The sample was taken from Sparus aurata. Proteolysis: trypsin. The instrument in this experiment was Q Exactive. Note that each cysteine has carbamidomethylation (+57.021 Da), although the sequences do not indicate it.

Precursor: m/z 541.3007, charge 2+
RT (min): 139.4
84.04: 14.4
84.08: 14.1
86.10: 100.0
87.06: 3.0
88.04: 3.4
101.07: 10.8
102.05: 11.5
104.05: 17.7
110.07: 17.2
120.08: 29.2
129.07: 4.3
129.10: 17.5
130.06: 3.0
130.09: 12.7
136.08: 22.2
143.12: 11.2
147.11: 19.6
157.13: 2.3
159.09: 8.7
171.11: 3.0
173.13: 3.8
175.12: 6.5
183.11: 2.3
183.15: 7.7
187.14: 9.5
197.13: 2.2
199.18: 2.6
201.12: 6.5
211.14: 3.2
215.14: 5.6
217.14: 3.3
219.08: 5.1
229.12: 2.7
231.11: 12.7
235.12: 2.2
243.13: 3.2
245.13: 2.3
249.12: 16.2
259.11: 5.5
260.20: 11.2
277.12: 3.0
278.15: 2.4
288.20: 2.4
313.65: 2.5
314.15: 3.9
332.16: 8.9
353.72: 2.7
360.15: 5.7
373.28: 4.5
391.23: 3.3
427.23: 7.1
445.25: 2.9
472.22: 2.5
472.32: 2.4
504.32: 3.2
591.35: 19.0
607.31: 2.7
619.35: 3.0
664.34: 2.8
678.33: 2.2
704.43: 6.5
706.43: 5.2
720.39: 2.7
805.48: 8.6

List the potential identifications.
EFTLSMLLK (99%)

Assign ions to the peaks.
147.11 = y1; 260.20 = y2; 373.28 = y3; 504.32 = y4; 591.35 = y5; 704.43 = y6; 805.48 = y7; 277.12 = b2; 129.10 = y1-H2O; 130.09 = y1-NH3; 259.11 = b2-H2O; 360.15 = b3-H2O; 102.05 = a1; 249.12 = a2; 173.13 = int. LS-CO; 183.11 = int. LS-H2O; 187.14 = int. TL-CO; 197.13 = int. TL-H2O; 201.12 = int. LS; 215.14 = int. TL; 217.14 = int. ML-CO; 219.08 = int. SM; 245.13 = int. ML; 314.15 = int. LSM-H2O; 332.16 = int. LSM; 445.25 = int. LSML; 84.04 = imm(E-H2O); 84.08 = imm(K-NH3); 86.10 = imm(L/I); 104.05 = imm(M); 120.08 = imm(F)